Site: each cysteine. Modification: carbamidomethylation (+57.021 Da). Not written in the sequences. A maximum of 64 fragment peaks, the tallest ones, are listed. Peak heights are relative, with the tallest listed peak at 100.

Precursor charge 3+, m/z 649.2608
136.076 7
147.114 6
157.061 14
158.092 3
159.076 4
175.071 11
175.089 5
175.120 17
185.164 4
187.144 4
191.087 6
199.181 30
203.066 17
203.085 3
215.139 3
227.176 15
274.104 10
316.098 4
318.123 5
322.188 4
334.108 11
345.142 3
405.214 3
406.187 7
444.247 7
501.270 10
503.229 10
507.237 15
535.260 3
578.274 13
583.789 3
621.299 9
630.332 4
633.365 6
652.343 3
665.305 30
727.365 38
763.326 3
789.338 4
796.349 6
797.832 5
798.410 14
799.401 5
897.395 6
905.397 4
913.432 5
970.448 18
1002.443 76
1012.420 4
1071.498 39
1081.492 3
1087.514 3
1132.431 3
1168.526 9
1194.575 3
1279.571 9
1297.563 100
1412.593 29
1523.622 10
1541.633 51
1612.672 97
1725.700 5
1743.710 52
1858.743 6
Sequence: SDMAEDERDTMSATACR (0.99)
Theoretical neutral mass: 1944.7612 Da | Precursor error: -0.3 ppm | Explained intensity: 58% | Backbone bonds with an ion: 15 of 16 | Protein match: NB-ARC domain protein (SRIMR7_12925, A0ABY3YYC4) | Taxon: Streptomyces rimosus | Residues whose order the peaks leave open: A15-C16
Fragment assignments:
158.092: y1-NH3
159.076: internal SA
175.071: a2
175.089: internal MA-CO
175.120: y1
203.066: b2
203.085: internal MA
316.098: b3-H2O
318.123: y2-NH3
334.108: b3
406.187: y3
507.237: y4
578.274: y5
665.305: y6
796.349: y7
797.832: y14-H2O(2+)
897.395: y8
1012.420: y9
1132.431: b10-H2O
1168.526: y10
1297.563: y11
1412.593: y12
1523.622: y13-H2O
1541.633: y13
1612.672: y14
1725.700: y15-H2O
1743.710: y15
1858.743: y16

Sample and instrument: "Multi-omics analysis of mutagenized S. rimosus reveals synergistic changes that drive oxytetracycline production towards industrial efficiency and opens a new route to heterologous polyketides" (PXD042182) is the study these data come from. Organism: Streptomyces rimosus subsp. rimosus. Sample details: material: cells. The proteins were cleaved with trypsin. What were the spectra measured on? Q Exactive HF. The software merged each recognised isotope cluster into one peak at charge 1.